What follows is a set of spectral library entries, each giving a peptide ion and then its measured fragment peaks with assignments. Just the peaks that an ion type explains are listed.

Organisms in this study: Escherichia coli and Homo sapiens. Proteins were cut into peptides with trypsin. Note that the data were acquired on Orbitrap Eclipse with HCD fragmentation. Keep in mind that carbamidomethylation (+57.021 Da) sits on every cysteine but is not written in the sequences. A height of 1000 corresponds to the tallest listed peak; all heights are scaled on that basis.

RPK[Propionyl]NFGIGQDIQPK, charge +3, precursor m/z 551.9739
120.081:258 "imm. F"
129.102:162 "y1-H2O+"
130.086:48 "y1-NH3+"
147.113:113 "y1+"
226.155:45 "y2-H2O+"
228.134:94 "internal-GIG"
244.166:352 "y2+"
254.161:41 "b2+"
276.667:46 "b4++"
301.115:118 "internal-GQD"
350.201:84 "b5++"
354.214:70 "y3-H2O+"
355.198:98 "y3-NH3+"
357.177:91 "internal-QDI"
370.198:48 "b6-NH3++"
372.225:73 "y3+"
378.711:167 "b6++"
384.699:39 "y7-NH3++"
414.199:73 "internal-IGQD"
420.272:38 "b3-H2O+"
438.282:52 "b3+"
485.309:115 "y4+"
576.303:36 "b10-H2O++"
600.335:251 "y5+"
671.397:53 "a5+"
699.394:77 "b5+"
711.372:58 "y6-NH3+"
739.390:64 "b6-NH3+"
756.415:1000 "b6+"
768.389:70 "y7-NH3+"
785.415:617 "y7+"
841.504:172 "a7+"
869.500:208 "b7+"
898.502:81 "y8+"
926.521:59 "b8+"
955.520:82 "y9+"
1169.605:36 "b10+"
Match confidence: probable